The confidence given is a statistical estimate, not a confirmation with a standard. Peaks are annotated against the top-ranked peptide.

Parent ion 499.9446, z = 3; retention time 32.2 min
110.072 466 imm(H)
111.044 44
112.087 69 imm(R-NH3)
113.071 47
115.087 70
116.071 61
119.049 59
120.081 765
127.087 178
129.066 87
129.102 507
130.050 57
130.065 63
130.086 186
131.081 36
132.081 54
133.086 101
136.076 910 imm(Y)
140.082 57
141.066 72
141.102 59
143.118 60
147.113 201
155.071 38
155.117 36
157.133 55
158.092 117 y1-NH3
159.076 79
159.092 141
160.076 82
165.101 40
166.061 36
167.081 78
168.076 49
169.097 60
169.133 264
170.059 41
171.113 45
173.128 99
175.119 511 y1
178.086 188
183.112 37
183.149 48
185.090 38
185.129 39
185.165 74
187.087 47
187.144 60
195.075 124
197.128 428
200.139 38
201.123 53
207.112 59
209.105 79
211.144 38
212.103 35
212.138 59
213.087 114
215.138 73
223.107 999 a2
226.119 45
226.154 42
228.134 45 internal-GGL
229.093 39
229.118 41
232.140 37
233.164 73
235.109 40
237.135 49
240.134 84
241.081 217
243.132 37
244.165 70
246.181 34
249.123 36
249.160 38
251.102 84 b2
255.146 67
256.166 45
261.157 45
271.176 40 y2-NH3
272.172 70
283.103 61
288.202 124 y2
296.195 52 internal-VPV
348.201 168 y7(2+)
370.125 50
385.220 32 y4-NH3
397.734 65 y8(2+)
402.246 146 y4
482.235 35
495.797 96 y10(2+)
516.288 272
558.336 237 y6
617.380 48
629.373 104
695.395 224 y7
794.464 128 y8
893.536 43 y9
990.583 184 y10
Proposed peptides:
1. SYGTVPVVHGVGGLR 99%
Formula: C67H108N20O19; Precursor error: +1.3 ppm; Share of listed intensity explained: 40%; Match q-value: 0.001; Measured neutral mass: 1496.812 Da; Cleavage: one end was not made by the enzyme

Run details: The proteins underwent trypsin digestion. The experiment used HCD for fragmentation.